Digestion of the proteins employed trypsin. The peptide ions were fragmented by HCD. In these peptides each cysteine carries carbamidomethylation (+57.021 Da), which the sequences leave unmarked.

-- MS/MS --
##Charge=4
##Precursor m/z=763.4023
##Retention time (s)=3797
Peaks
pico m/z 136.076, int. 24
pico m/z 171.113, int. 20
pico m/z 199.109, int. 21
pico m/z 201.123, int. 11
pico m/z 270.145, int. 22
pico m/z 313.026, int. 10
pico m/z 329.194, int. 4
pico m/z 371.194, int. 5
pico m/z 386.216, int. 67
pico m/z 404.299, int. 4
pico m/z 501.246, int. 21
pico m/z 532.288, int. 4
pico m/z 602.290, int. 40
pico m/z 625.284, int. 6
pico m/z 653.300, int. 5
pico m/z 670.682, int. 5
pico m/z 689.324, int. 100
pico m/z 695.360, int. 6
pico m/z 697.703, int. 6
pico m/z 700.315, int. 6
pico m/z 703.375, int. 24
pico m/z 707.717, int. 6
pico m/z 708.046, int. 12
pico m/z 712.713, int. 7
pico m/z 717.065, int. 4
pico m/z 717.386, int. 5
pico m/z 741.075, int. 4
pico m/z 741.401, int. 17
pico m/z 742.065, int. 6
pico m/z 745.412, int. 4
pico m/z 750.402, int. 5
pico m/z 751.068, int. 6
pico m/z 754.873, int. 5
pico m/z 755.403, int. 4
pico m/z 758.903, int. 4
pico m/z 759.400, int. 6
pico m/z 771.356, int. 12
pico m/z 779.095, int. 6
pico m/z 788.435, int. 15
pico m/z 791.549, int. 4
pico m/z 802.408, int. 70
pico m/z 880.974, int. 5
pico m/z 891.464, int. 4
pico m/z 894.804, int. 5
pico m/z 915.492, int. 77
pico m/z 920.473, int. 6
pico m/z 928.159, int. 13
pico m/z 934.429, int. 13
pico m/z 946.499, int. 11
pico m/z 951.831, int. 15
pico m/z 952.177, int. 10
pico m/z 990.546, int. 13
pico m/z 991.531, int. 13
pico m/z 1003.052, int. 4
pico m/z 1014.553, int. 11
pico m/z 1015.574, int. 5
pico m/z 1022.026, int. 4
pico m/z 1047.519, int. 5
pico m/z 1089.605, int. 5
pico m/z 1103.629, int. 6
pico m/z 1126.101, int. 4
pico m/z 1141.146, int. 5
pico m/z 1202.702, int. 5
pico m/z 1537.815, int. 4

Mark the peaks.
m/z 329.194: y3
m/z 386.216: y4
m/z 501.246: y5
m/z 602.290: y6
m/z 689.324: y7
m/z 802.408: y8
m/z 915.492: y9
m/z 1014.553: y10
m/z 199.109: b2
m/z 270.145: b3
m/z 371.194: b4
m/z 700.315: b7
m/z 771.356: b8
m/z 695.360: b13++
m/z 712.713: b19+++
m/z 750.402: b20+++
m/z 171.113: a2
m/z 758.903: parent-H2O++++
m/z 201.123: int. LS
m/z 136.076: immonium Y

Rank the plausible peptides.
* TPATEEAAYLVSRLKENYVLLSTDGPGR (0.99)

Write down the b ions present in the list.
b2, b3, b4, b7, b8, b13, b19 and b20.